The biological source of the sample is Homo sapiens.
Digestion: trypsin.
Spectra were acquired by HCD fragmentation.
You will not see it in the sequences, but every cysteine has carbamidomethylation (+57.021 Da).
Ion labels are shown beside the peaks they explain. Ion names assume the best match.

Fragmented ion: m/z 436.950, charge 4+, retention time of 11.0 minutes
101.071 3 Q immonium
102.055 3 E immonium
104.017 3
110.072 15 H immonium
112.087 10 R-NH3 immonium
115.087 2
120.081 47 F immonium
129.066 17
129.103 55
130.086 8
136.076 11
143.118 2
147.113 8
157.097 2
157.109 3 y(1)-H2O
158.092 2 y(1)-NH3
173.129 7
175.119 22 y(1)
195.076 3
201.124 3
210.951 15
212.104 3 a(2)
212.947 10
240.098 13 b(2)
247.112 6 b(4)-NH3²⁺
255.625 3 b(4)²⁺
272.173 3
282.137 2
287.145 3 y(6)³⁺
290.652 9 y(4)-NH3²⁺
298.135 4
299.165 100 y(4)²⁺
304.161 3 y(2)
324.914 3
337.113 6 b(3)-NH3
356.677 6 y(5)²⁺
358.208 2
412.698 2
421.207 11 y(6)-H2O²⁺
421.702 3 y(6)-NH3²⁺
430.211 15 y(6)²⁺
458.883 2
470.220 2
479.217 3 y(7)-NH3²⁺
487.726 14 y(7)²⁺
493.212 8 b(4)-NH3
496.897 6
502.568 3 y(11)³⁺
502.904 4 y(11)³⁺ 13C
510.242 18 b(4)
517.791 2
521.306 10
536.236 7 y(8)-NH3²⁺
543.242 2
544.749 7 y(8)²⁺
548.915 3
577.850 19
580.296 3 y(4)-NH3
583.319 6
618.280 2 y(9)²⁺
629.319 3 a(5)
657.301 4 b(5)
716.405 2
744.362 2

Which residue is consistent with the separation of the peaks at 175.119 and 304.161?
It works out to 129.042, which fits glutamate (E) (residue mass 129.043).

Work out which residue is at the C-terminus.
The residue is arginine (R).

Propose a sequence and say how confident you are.
[-17.0265]-QQNRFNDFDHRER
Certainty: 0.90

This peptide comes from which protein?
SAFB-like transcription modulator (SLTM, Q9NWH9), residues 764 to 776.

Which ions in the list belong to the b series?
b2, b4 and b5.

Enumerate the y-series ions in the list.
y1, y2, y4, y5, y6, y7, y8, y9 and y11.